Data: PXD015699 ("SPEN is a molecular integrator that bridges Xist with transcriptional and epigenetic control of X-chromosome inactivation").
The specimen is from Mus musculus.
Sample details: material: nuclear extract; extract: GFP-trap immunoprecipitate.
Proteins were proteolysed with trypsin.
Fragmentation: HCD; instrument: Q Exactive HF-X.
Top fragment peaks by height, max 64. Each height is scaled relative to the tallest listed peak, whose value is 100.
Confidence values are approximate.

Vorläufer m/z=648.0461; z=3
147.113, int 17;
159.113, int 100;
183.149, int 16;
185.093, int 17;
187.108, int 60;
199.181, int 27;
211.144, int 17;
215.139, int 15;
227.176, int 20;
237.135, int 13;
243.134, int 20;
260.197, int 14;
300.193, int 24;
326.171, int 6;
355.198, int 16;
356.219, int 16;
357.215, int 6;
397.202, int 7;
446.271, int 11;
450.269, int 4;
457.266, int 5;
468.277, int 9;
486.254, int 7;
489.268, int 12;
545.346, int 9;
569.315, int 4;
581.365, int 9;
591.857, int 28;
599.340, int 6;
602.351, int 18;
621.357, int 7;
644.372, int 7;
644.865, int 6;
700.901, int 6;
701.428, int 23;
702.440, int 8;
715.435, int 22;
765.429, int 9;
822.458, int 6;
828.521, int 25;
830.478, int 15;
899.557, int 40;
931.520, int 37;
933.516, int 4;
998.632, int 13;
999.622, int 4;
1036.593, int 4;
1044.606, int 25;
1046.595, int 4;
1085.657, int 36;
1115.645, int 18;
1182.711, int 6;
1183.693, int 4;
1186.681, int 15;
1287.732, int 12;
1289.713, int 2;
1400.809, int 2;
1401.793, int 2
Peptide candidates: {"SVLLELTAALTEGVVNGKK": 0.99}
Molecular formula: C86H152N22O28; Precursor mass error: +0.9 ppm; Share of listed intensity explained: 56%; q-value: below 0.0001; Source protein: GTPase Era, mitochondrial (Eral1, Q9CZU4); Protein's organism: Mus musculus; Neutral mass: 1941.116 Da; Residues whose order the peaks leave open: S1-V2, G13-V14, N16-K18
Peak annotations: 147.113 is y1+ +K | 446.271 is y4+ +NGK | 545.346 is y5+ +V | 701.428 is y7+ +GV | 830.478 is y8+ +E | 931.520 is y9+ +T | 1044.606 is y10+ +L | 1115.645 is y11+ +A | 1186.681 is y12+ +A | 1287.732 is y13+ +T | 644.372 is y13++ | 1400.809 is y14+ +L | 700.901 is y14++ | 765.429 is y15++ +E | 187.108 is b2+ +SV | 300.193 is b3+ +L | 457.266 is y9-H2O++ | 159.113 is a2+ | 199.181 is int(LL-CO) | 215.139 is int(LT) | 227.176 is int(LL) | 243.134 is int(LE) | 356.219 is int(LLE) | 357.215 is int(LTAA)